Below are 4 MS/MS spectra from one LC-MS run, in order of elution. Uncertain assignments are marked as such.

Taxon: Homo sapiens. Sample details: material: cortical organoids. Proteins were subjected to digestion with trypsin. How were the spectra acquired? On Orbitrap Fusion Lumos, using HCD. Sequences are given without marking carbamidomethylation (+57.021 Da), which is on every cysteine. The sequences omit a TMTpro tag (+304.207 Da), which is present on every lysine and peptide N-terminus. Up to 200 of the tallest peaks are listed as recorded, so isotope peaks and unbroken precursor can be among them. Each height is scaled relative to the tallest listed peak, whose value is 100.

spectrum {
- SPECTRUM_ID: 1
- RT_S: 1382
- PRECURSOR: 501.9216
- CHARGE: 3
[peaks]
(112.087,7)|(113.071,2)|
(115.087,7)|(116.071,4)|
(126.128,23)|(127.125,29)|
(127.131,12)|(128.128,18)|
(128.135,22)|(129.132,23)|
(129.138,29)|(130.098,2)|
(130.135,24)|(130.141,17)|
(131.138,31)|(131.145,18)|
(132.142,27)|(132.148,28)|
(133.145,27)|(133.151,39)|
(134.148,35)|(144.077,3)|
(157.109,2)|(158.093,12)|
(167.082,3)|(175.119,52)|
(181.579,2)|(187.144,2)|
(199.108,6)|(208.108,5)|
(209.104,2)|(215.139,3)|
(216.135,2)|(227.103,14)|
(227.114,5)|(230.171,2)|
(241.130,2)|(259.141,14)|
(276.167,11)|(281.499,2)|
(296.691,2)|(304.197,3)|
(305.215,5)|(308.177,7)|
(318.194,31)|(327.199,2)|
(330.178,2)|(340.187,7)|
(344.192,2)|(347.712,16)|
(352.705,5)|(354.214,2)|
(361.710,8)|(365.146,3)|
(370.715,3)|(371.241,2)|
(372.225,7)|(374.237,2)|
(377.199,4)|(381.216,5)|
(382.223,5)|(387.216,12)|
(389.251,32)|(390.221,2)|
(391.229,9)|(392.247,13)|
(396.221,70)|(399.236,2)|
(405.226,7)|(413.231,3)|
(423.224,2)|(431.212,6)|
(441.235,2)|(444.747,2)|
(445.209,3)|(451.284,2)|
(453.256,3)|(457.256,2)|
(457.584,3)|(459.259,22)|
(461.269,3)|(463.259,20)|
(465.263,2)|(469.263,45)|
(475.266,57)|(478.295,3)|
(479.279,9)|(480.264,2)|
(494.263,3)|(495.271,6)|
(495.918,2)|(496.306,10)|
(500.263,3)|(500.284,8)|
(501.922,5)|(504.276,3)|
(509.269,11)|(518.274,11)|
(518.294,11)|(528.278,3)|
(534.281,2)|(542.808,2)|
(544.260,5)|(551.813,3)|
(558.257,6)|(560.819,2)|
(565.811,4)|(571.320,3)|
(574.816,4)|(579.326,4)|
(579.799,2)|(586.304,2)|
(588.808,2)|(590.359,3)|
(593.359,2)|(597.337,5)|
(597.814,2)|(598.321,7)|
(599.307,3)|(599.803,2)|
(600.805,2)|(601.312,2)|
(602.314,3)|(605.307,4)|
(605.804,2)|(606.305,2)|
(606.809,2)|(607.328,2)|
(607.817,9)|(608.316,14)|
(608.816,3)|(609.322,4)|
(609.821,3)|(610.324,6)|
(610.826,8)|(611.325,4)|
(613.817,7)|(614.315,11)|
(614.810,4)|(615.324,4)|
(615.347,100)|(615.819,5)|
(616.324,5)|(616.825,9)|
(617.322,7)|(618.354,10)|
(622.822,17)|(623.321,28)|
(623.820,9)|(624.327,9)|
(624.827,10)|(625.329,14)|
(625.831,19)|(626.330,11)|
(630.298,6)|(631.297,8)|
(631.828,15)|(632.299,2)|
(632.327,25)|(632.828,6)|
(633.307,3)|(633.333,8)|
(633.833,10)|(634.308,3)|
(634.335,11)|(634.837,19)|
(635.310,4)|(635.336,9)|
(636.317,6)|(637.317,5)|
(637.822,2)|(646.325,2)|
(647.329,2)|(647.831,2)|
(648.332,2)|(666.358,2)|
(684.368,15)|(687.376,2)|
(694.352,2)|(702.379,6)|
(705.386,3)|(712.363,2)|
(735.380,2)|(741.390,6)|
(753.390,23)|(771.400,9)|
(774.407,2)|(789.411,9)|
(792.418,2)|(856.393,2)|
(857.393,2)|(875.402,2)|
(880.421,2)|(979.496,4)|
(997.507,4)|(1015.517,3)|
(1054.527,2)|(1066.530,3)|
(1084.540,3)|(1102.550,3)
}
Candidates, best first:
1) SSRSS[+79.9663]PELTR (55%)
2) SSRS[+79.9663]SPELTR (45%)
The site of the modification is ambiguous.
Fragment ions, taking the likeliest candidate:
y_5: 615.347
b_5-H3PO4++: 396.221
y_1: 175.119
precursor-H3PO4+++: 469.263
reporter ion: 133.151
reporter ion: 134.148
y_3: 389.251
reporter ion: 131.138
b_3++: 318.194
reporter ion: 127.125
reporter ion: 129.138
reporter ion: 132.148
reporter ion: 133.145
reporter ion: 132.142
reporter ion: 130.135
reporter ion: 126.128
reporter ion: 129.132
reporter ion: 128.135
reporter ion: 128.128
reporter ion: 131.145
reporter ion: 130.141
y_6-H3PO4: 684.368
int PE: 227.103
y_2-NH3: 259.141
b_1: 392.247
y_1-NH3: 158.093
reporter ion: 127.131
y_4: 518.294
y_2: 276.167
b_7-H3PO4++: 509.269
b_3-NH3: 618.354
b_2: 479.279
y_7-H3PO4: 771.400
y_4-H2O: 500.284
b_4++: 361.710
int PEL: 340.187
y_5-NH3: 598.321
y_3-NH3: 372.225
imm. R-NH3: 112.087
y_5++: 308.177
b_7++: 558.257
int PE-CO: 199.108
y_5-H2O: 597.337
precursor+++: 501.922
whole tag: 305.215
b_4-H2O++: 352.705
b_8-H3PO4++: 565.811
b_2-H2O: 461.269
int LT: 215.139
b_5++: 445.209
b_4-NH3: 705.386
int PELT: 441.235
y_3-H2O: 371.241
a_2: 451.284
y_1-H2O: 157.109
int LT-CO: 187.144
b_6-H3PO4++: 444.747
precursor-H2O+++: 495.918

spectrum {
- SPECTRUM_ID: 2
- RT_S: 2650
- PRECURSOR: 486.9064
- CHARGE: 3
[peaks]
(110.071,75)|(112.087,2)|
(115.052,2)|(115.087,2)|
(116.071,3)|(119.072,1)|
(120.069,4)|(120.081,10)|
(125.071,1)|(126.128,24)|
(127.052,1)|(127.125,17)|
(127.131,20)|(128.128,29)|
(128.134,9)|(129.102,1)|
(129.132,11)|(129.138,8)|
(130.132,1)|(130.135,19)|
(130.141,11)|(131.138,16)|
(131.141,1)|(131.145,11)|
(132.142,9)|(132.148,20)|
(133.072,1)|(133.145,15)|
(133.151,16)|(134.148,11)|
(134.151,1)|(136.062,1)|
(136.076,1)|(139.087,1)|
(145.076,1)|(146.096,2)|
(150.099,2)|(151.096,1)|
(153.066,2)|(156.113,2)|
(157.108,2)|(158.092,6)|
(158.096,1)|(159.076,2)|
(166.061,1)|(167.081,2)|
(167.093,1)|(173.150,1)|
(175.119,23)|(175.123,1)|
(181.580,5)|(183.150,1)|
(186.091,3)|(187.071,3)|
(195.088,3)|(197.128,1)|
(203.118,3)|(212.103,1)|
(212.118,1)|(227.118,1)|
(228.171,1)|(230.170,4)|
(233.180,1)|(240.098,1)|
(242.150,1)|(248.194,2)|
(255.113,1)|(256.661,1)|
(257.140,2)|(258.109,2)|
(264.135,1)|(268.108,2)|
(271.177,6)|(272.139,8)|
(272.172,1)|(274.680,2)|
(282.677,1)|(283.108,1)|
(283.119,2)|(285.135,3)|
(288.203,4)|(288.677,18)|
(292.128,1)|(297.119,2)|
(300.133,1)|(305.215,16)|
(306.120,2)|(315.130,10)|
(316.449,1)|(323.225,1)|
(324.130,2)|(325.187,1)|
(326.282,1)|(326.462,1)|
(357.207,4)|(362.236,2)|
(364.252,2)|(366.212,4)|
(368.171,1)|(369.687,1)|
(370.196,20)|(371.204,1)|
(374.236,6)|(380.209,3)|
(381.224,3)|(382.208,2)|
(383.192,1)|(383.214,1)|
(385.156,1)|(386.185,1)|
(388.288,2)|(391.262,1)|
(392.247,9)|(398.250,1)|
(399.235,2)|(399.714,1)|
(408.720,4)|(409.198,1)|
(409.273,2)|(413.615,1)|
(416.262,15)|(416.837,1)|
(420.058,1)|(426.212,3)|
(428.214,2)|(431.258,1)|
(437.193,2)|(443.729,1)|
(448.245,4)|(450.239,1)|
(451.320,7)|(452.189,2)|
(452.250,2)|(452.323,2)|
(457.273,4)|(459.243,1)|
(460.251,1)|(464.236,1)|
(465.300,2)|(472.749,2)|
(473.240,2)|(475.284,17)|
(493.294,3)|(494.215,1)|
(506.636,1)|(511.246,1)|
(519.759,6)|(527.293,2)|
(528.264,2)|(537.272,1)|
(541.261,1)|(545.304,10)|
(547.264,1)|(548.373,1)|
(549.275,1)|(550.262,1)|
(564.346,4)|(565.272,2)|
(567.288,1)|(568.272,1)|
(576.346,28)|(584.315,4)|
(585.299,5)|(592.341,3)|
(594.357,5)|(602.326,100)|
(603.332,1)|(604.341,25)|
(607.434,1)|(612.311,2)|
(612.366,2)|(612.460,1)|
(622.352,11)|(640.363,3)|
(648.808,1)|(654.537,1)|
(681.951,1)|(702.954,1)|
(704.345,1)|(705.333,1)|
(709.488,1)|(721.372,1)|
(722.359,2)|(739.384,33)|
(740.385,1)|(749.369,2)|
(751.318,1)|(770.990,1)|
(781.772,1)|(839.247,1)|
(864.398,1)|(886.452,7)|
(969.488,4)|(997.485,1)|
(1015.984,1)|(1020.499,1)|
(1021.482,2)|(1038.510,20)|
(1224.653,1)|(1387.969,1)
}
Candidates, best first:
1) ST[+79.9663]FHGEQLR (90%)
2) S[+79.9663]TFHGEQLR (10%)
The site of the modification is ambiguous.
Mods: phosphorylation on T2
Share of listed intensity explained: 69%
Fragment ions, taking the likeliest candidate:
y_5: 602.326
imm. H: 110.071
y_6: 739.384
reporter ion: 128.128
reporter ion: 126.128
y_1: 175.119
reporter ion: 132.148
reporter ion: 127.131
y_6++: 370.196
reporter ion: 130.135
b_2-H3PO4: 475.284
reporter ion: 127.125
whole tag: 305.215
reporter ion: 131.138
reporter ion: 133.151
reporter ion: 133.145
y_3: 416.262
reporter ion: 129.132
reporter ion: 134.148
reporter ion: 131.145
b_3-H3PO4: 622.352
reporter ion: 130.141
int GEQ: 315.130
y_4: 545.304
imm. F: 120.081
reporter ion: 132.142
b_1: 392.247
reporter ion: 128.134
reporter ion: 129.138
y_7: 886.452
y_1-NH3: 158.092
y_2-NH3: 271.177
y_5-NH3: 585.299
y_2: 288.203
y_5-H2O: 584.315
y_8-H3PO4: 969.488
b_5-H3PO4++: 408.720
int FH: 285.135
int HG: 195.088
int GE: 187.071
b_4-H3PO4++: 380.209
int HGEQ: 452.189
y_6-NH3: 722.359
int FH-CO: 257.140
int GE-CO: 159.076
y_3-NH3: 399.235
b_6-H3PO4++: 473.240
int GEQ-H2O: 297.119
int EQ: 258.109
int HGE-H2O: 306.120
a_1: 364.252
imm. R-NH3: 112.087
y_4-H2O: 527.293
int GEQL: 428.214
int HGE: 324.130
y_1-H2O: 157.108
reporter ion: 130.132
b_7-H3PO4++: 537.272
y_5 isotope: 603.332
reporter ion: 134.151
int EQ-H2O: 240.098
reporter ion: 131.141
int QL: 242.150
y_7++: 443.729
y_3-H2O: 398.250
y_6-H2O: 721.372
int HG-CO: 167.093
y_6 isotope: 740.385

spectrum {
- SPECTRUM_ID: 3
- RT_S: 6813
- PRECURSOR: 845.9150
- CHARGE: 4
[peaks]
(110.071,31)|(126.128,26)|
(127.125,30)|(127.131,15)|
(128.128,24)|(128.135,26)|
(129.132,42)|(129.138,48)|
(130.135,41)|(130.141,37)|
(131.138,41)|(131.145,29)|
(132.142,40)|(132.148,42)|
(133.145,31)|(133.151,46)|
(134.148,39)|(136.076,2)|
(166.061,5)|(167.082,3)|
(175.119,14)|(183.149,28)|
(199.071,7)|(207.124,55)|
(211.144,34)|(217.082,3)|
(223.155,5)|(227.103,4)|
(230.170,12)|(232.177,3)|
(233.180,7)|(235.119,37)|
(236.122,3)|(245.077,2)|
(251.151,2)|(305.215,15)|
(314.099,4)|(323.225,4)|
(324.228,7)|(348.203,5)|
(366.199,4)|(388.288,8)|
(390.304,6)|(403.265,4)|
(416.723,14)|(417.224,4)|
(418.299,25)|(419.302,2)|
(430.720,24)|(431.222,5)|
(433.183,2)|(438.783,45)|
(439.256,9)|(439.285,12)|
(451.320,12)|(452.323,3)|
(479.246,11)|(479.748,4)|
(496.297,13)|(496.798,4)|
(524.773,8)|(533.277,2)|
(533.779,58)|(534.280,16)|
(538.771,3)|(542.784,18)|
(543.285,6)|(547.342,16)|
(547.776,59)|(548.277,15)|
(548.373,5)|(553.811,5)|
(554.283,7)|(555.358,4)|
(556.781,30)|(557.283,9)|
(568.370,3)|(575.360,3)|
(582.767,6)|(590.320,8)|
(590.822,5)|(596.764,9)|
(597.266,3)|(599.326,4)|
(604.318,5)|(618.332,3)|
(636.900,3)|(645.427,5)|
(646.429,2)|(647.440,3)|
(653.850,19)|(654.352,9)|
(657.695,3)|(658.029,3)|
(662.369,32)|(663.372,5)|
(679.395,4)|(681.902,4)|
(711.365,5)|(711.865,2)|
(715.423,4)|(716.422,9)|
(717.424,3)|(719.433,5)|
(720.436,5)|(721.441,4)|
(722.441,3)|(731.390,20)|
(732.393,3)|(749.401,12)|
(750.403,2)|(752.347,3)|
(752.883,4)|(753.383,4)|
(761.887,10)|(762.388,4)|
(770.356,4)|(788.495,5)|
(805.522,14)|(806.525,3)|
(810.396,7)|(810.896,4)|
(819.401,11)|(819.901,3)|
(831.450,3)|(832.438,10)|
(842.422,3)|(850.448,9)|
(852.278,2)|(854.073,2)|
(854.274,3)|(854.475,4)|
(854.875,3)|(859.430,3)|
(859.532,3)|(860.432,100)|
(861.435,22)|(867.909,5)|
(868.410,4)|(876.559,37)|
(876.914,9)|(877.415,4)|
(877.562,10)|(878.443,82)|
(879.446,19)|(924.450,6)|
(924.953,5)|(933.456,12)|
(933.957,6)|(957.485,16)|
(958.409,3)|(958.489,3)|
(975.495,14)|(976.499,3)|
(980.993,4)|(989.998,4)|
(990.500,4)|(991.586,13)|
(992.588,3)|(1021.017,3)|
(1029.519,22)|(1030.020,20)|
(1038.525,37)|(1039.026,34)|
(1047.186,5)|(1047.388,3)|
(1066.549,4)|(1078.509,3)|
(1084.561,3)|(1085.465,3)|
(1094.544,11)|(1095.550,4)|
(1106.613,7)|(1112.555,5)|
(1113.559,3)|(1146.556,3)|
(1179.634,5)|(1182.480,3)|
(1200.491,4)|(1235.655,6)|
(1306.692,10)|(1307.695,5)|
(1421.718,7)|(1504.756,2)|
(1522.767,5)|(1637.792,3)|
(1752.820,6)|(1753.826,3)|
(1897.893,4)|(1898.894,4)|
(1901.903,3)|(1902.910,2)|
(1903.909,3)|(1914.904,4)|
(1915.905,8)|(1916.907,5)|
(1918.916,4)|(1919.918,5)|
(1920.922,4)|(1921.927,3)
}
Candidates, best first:
1) IEDS[+79.9663]EPHIPLIDDTDAEDDAPTKR (99%)
Mods: phosphorylation on S4
Share of listed intensity explained: 72%
Fragment ions:
b_5-H3PO4: 860.432
b_7-H3PO4++: 547.776
int PH-CO: 207.124
reporter ion: 129.138
reporter ion: 133.151
y_5++: 438.783
reporter ion: 129.132
reporter ion: 132.148
reporter ion: 130.135
reporter ion: 131.138
reporter ion: 132.142
reporter ion: 134.148
y_16++: 1038.525
reporter ion: 130.141
y_5: 876.559
int PH: 235.119
int IP: 211.144
y_16++ isotope: 1039.026
b_3: 662.369
reporter ion: 133.145
imm. H: 110.071
reporter ion: 127.125
reporter ion: 131.145
int IP-CO: 183.149
reporter ion: 126.128
reporter ion: 128.135
b_1: 418.299
reporter ion: 128.128
b_5-H3PO4 isotope: 861.435
y_16-H2O++: 1029.519
b_4-H3PO4: 731.390
y_16-H2O++ isotope: 1030.020
y_9++: 653.850
b_2: 547.342
b_6-H3PO4: 957.485
b_7-H3PO4++ isotope: 548.277
reporter ion: 127.131
whole tag: 305.215
y_1: 175.119
y_4: 805.522
y_6++: 496.297
y_6: 991.586
y_14++: 933.456
y_5++ isotope: 439.285
y_12++: 819.401
b_7-H3PO4: 1094.544
y_11++: 761.887
y_5 isotope: 877.562
y_9: 1306.692
y_9++ isotope: 654.352
int PLID: 439.256
y_13++: 876.914
b_7++: 596.764
int IPL: 324.228
y_12-H2O++: 810.396
y_7: 1106.613
int DT-H2O: 199.071
y_10: 1421.718
int PLIDD: 554.283
y_14++ isotope: 933.957
a_1: 390.304
y_8: 1235.655
y_13: 1752.820
y_14-H2O++: 924.450
int HI-CO: 223.155
b_8-H3PO4++: 604.318
y_10++: 711.365
int PHI: 348.203
y_9 isotope: 1307.695
b_3 isotope: 663.372
y_13-H2O++: 867.909
y_14-H2O++ isotope: 924.953
y_7++: 553.811
y_11: 1522.767
y_4-NH3: 788.495
y_13++ isotope: 877.415
y_11++ isotope: 762.388
y_12-H2O++ isotope: 810.896
y_15++ isotope: 990.500
y_15++: 989.998
y_11-H2O++ isotope: 753.383
y_4++: 403.265
b_7-H3PO4 isotope: 1095.550
y_6++ isotope: 496.798
y_13-H2O++ isotope: 868.410
int EP: 227.103
y_11-H2O++: 752.883
y_15-H2O++: 980.993
b_6-H3PO4 isotope: 958.489
y_5-NH3: 859.532
b_5: 958.409
y_6 isotope: 992.588
y_12++ isotope: 819.901
y_13 isotope: 1753.826
y_8++: 618.332
b_4-H3PO4 isotope: 732.393
y_12: 1637.792
int PH isotope: 236.122
y_4 isotope: 806.525
int DT: 217.082
b_7++ isotope: 597.266
b_18-H3PO4++: 1146.556
y_11-H2O: 1504.756
int ED: 245.077
y_10++ isotope: 711.865
int HI: 251.151
b_1 isotope: 419.302

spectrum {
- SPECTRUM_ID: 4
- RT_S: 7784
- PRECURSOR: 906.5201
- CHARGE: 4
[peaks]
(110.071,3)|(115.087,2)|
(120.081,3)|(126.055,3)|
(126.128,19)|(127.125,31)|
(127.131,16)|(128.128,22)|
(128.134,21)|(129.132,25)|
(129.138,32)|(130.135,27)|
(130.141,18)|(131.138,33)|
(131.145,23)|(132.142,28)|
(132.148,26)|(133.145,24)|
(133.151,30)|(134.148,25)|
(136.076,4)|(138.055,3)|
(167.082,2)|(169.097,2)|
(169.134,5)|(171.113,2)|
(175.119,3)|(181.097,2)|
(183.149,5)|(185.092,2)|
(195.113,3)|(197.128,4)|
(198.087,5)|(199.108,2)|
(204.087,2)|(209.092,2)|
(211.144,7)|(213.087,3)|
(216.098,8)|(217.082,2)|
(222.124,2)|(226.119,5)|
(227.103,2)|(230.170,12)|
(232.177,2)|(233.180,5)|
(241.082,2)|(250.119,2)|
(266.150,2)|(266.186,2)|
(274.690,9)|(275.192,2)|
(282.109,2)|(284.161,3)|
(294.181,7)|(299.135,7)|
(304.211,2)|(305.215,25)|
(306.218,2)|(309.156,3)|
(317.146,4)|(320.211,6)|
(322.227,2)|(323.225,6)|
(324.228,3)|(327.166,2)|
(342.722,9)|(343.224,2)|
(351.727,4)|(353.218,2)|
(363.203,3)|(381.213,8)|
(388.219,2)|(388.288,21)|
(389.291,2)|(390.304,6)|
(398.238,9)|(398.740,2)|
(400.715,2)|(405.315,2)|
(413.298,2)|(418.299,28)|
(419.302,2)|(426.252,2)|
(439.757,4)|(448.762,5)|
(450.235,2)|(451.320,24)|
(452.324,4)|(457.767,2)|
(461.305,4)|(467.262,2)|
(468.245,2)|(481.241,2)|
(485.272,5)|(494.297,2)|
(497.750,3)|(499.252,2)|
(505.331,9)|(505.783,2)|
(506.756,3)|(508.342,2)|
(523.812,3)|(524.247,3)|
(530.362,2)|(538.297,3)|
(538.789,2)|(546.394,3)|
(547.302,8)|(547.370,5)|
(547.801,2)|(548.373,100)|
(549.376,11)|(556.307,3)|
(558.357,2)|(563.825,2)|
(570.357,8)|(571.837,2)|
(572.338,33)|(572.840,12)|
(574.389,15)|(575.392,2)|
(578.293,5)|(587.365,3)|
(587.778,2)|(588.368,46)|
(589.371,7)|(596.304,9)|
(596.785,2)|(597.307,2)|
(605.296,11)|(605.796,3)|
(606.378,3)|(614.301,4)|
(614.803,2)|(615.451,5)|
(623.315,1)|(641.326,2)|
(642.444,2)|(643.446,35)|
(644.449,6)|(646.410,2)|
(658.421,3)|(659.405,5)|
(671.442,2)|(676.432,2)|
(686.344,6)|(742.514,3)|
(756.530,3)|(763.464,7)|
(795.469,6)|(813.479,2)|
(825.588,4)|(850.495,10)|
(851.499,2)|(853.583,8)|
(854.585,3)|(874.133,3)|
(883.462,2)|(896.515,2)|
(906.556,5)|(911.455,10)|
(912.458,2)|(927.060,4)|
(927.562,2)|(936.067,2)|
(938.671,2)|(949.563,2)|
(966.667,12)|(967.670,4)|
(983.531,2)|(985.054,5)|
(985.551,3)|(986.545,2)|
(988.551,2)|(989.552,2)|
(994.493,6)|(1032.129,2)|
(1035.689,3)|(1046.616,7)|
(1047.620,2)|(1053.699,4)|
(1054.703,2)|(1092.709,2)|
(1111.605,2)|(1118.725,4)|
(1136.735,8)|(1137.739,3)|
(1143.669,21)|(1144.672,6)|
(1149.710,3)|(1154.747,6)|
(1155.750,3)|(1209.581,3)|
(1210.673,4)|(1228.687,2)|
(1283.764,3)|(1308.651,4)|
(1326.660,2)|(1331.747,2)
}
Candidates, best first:
1) IST[+79.9663]PQTNTVPIKPLISTPPVSSQPK (98%)
Mods: phosphorylation on T3
Share of listed intensity explained: 73%
Fragment ions:
y_2: 548.373
b_3-H3PO4: 588.368
int PIK: 643.446
reporter ion: 131.138
y_8++: 572.338
reporter ion: 129.138
reporter ion: 127.125
reporter ion: 133.151
reporter ion: 132.142
b_1: 418.299
reporter ion: 130.135
reporter ion: 132.148
reporter ion: 134.148
reporter ion: 129.132
whole tag: 305.215
y_1: 451.320
reporter ion: 133.145
reporter ion: 131.145
reporter ion: 128.128
y_8: 1143.669
reporter ion: 128.134
reporter ion: 126.128
reporter ion: 130.141
reporter ion: 127.131
int PIKPLI: 966.667
y_8++ isotope: 572.840
y_2 isotope: 549.376
b_5: 911.455
y_5: 850.495
int PPVSSQ: 596.304
b_2: 505.331
y_2++: 274.690
int PIKPL: 853.583
int TN: 216.098
int PPVS: 381.213
int PPV: 294.181
int TNT-H2O: 299.135
y_4: 763.464
y_7: 1046.616
int PI: 211.144
b_3-H3PO4 isotope: 589.371
y_8 isotope: 1144.672
int PIK isotope: 644.449
b_6-H2O: 994.493
a_1: 390.304
b_3: 686.344
int PI-CO: 183.149
int VP-CO: 169.134
b_12++: 985.054
y_3-NH3: 659.405
int TN-H2O: 198.087
int PQ: 226.119
b_9-H2O: 1308.651
int PIKPLI isotope: 967.670
int VP: 197.128
y_1 isotope: 452.324
int TNT: 317.146
int PVS: 284.161
b_8-H2O: 1209.581
y_7++: 523.812
int PP: 195.113
int VPIK: 742.514
int PLI: 324.228
int PIKPL isotope: 854.585
b_12++ isotope: 985.551
int IKPL: 756.530
y_3-H2O: 658.421
int PQT-H2O: 309.156
int IK: 546.394
y_3: 676.432
int PVSSQ: 499.252
b_9: 1326.660
y_7 isotope: 1047.620
y_5 isotope: 851.499
b_5-H3PO4: 813.479
y_2++ isotope: 275.192
int PVS-H2O: 266.150
y_2-H2O: 530.362
int TP: 199.108
b_9-H3PO4: 1228.687
b_1 isotope: 419.302
y_8-NH3++: 563.825
b_12-H3PO4++: 936.067
b_5 isotope: 912.458
int PPVSSQ isotope: 597.307
int TP-H2O: 181.097
int PQT: 327.166
int TP-CO: 171.113
y_10: 1331.747
int PQTNTV: 641.326
y_6: 949.563
whole tag isotope: 306.218
a_5: 883.462
int PPVSS: 468.245